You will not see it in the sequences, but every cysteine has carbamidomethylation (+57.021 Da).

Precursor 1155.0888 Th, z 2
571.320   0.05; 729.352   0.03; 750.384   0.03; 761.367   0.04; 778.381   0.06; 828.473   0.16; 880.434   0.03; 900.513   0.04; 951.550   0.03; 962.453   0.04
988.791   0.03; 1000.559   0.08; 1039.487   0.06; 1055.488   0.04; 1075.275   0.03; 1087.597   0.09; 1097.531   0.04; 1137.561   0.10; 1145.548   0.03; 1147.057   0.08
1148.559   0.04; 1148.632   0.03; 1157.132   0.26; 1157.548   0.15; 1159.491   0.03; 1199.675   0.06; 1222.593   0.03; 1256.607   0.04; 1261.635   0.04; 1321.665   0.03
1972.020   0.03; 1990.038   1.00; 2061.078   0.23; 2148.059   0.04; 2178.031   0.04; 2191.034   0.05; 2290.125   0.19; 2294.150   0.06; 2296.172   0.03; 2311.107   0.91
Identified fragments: 828.47 is y7, 1000.56 is y9 +TA, 1087.60 is y10 +S, 1990.04 is y18, 2061.08 is y19 +A, 778.38 is b7, 1222.59 is b11, 1972.02 is y18-H2O, 750.38 is a7
Peptide matches:
1. FTAPPTYTETLSTAPLASWVR, probability 0.85
Mods: none
Molecular formula: C107H161N25O32
Monoisotopic mass: 2308.1739 Da
Matched intensity: 39%
Cleavages seen: 6 of 20
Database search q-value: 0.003

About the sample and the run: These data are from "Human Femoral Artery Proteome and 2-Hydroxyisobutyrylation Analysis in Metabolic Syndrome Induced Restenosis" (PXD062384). The sample derives from Homo sapiens. The digesting enzyme was trypsin. Data acquired on timsTOF Pro. The peak lists were processed by MaxQuant, which moves fragments of known charge to their 1+ m/z.